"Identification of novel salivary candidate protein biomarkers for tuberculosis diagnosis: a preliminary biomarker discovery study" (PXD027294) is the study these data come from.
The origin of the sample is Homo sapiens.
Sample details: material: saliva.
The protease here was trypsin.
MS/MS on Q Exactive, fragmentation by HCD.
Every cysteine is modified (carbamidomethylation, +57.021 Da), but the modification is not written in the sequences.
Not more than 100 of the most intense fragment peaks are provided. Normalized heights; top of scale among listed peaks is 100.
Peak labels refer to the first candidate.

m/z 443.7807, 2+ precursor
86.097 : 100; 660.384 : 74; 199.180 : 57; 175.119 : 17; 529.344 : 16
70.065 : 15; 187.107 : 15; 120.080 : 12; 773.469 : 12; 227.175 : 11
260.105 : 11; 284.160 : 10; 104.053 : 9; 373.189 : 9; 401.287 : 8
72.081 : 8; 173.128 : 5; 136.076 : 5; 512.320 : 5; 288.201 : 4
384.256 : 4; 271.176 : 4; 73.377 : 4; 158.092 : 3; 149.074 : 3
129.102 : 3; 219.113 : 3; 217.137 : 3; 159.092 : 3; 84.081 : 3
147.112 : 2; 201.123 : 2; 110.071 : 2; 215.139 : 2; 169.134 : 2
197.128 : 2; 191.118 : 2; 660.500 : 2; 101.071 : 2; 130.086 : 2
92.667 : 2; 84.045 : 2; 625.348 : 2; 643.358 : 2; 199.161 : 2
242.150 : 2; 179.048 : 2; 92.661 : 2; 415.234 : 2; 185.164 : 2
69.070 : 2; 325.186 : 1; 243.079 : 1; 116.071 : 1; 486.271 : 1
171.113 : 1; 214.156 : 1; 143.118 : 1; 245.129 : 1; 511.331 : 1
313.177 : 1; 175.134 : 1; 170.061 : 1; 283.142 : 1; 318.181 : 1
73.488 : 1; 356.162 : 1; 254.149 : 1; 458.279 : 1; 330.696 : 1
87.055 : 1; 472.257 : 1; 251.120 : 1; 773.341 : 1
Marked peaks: 175.119 [y1] | 288.201 [y2] | 401.287 [y3] | 529.344 [y4] | 660.384 [y5] | 330.696 [y5^2+] | 773.469 [y6] | 227.175 [b2] | 486.271 [b4] | 158.092 [y1-17] | 271.176 [y2-17] | 384.256 [y3-17] | 511.331 [y4-18] | 512.320 [y4-17] | 643.358 [y5-17] | 199.180 [a2] | 458.279 [a4] | 214.156 [internal QL-28] | 217.137 [internal IM-28] | 242.150 [internal QL] | 245.129 [internal IM] | 260.105 [internal MQ] | 373.189 [internal IMQ] | 84.045 [imm(Q-17)] | 86.097 [imm(L/I)] | 101.071 [imm(Q)] | 104.053 [imm(M)]
Sequences that fit:
  LIMQLLR (99%)
Modified residues: none
Elemental formula: C40H75N11O9S
Calculated mass: 885.5470 Da
Precursor mass error: -0.2 ppm
Cleavages seen: 6 of 6
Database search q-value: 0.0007
Measured neutral mass: 885.547 Da